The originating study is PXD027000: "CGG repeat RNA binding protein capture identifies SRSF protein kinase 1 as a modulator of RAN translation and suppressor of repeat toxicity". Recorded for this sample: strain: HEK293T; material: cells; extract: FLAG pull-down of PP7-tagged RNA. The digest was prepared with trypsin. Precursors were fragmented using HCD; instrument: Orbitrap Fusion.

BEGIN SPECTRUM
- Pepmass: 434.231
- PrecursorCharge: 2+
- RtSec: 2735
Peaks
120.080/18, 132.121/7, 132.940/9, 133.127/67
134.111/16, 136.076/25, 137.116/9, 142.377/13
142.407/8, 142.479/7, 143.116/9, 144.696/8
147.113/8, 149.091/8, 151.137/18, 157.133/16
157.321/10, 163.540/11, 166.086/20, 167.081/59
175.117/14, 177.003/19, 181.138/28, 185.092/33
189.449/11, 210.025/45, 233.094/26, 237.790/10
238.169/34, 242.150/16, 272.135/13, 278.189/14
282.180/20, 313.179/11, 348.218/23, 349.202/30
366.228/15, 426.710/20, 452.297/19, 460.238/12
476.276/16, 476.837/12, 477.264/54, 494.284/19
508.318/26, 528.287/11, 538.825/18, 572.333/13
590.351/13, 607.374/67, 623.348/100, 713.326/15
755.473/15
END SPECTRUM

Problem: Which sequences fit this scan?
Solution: EMLQQSK(+4)
Assignment confidence: 0.99

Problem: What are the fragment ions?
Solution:
m/z 133.127: y1-H2O
m/z 134.111: y1-NH3
m/z 151.137: y1
m/z 233.094: a2
m/z 238.169: y2
m/z 348.218: y3-H2O
m/z 349.202: y3-NH3
m/z 366.228: y3
m/z 476.276: y4-H2O
m/z 477.264: y4-NH3
m/z 494.284: y4
m/z 607.374: y5

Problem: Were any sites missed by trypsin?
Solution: It has none.

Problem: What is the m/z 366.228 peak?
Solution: m/z 366.228 is due to y3, that is, the last 3 residues (QSK), charge 1+.

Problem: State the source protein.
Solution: Heat shock protein HSP 90-alpha (HSP90AA1, P07900), residues 401 to 407; the same sequence is also encoded elsewhere (other genes: 2).

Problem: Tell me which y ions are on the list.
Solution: y1, y2, y3, y4 and y5.